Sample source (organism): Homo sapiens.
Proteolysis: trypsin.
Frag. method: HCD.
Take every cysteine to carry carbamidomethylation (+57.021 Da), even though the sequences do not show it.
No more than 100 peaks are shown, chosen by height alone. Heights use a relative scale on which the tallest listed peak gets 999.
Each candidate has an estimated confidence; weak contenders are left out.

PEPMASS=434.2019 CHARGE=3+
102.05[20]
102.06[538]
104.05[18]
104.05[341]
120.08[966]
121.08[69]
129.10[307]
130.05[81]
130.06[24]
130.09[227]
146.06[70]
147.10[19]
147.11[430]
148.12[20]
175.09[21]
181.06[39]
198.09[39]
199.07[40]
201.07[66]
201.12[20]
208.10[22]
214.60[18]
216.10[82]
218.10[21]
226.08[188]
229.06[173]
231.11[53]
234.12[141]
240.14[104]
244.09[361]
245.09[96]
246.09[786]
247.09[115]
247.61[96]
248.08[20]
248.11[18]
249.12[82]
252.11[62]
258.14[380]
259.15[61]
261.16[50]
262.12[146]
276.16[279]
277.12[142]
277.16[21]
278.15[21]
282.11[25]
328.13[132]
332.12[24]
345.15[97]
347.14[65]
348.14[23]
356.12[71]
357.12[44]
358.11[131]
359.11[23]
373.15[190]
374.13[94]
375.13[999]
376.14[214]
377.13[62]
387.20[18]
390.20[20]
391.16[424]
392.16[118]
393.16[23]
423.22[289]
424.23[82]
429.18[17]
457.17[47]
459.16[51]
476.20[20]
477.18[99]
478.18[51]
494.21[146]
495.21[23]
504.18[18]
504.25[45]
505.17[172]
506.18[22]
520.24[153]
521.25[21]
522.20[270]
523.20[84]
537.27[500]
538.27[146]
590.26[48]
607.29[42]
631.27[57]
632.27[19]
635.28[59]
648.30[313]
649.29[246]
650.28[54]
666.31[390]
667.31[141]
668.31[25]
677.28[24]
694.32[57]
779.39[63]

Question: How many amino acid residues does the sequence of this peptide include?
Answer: 10 amino acid residues.

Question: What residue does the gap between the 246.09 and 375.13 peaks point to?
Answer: The gap is 129.04, which matches glutamate (E), residue mass 129.04.

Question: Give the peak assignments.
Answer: y1 +K (147.11), y2 +E (276.16), y3 +F (423.22), y4 +N (537.27), y5 +E (666.31), y6 +L (779.39), y6^2+ (390.20), b2 +MN (246.09), b3 +E (375.13), b4 +F (522.20), b5 +L (635.28), y1-18 (129.10), y1-17 (130.09), y2-18 (258.14), y4-17 (520.24), y5-18 (648.30), b2-17 (229.06), b3-18 (357.12), b3-17 (358.11), b4-17 (505.17), a2 (218.10), a3 (347.14), a4 (494.21), a5 (607.29), int NE-28 (216.10), int NE-18 (226.08), int NF-28 (234.12), int NE (244.09), int EF-28 (249.12), int FL (261.16), int NF (262.12), int EF (277.12), int NEF-18 (373.15), int NEF (391.16), int NEFL (504.25), immonium E (102.06), immonium M (104.05), immonium F (120.08), immonium F isotope (121.08), y1 isotope (148.12), int NE isotope (245.09), b2 isotope (247.09), y2-18 isotope (259.15), y2 isotope (277.16), a3 isotope (348.14), b3-17 isotope (359.11), b3 isotope (376.14), int NEF isotope (392.16), int NEF 2nd isotope (393.16), y3 isotope (424.23), a4 isotope (495.21), b4-17 isotope (506.18), y4-17 isotope (521.25), b4 isotope (523.20), y4 isotope (538.27), y5 isotope (667.31), y5 2nd isotope (668.31)

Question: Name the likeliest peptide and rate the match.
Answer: MNEFLENFEK (prob. 99%)

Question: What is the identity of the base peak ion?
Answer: m/z 375.13 is due to b3, that is, the first 3 residues (MNE), charge 1+.